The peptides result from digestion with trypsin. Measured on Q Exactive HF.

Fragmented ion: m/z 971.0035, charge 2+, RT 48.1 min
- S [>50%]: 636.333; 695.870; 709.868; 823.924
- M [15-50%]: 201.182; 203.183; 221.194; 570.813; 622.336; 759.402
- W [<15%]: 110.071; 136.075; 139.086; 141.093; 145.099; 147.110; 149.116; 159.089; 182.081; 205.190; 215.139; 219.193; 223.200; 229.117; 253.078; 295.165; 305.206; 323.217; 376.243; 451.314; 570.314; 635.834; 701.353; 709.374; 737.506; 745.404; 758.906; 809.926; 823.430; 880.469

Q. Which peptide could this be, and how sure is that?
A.
- [iTRAQ8plex]-K[iTRAQ8plex]EC[Carbamidomethyl]NMFVELY: 99%

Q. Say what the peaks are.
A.
b6^2	709.868
b5^2	636.333
b8^2	823.924
b7^2	759.402
y1	182.081
Imm-Y	136.075
b1	737.506
y2	295.165
internal VE	229.117
b9^2	880.469
b6-NH3^2	701.353